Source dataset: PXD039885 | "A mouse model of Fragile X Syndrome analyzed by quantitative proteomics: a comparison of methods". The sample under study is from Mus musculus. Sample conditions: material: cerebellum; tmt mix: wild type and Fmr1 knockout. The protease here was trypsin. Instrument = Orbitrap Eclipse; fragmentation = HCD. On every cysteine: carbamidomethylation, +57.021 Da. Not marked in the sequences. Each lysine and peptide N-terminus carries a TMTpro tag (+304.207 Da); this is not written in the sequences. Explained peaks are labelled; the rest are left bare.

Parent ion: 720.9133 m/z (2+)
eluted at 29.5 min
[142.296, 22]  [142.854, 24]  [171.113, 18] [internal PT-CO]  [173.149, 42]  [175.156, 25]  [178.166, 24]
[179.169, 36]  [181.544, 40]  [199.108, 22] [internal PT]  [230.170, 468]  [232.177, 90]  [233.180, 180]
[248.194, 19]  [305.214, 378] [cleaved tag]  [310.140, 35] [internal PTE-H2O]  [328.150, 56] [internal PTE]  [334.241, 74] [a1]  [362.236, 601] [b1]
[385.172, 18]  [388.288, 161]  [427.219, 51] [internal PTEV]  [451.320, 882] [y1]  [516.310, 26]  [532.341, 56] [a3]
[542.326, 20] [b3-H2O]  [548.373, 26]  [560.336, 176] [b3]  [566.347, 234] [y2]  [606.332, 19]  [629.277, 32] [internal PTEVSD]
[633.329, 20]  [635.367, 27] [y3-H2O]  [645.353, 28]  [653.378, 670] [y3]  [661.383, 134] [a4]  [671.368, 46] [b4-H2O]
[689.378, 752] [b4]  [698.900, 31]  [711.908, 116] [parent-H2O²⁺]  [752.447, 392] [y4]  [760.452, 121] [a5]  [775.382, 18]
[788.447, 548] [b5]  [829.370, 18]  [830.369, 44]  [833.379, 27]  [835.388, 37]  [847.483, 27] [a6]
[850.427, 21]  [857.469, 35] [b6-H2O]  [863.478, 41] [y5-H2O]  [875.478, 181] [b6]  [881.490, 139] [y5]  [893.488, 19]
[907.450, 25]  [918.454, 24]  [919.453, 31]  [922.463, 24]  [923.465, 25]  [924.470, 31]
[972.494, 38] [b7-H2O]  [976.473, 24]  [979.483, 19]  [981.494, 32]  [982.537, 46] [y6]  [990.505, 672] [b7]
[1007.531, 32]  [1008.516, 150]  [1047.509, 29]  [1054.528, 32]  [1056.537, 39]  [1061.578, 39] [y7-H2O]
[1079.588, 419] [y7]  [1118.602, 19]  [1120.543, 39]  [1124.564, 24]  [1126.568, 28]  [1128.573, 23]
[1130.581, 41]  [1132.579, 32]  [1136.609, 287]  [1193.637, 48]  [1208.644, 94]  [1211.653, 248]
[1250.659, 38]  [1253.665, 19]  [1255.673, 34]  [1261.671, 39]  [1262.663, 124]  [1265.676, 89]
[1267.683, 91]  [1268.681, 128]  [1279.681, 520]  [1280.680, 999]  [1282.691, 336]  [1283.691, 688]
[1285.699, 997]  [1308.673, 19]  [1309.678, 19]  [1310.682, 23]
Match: GPTEVSDK (prob. 0.99)
Mods: only the fixed ones
Elemental formula: C50[13C]14H107N11[15N]4O21
Calculated mass: 1439.8117 Da
Bond coverage: 7 of 7
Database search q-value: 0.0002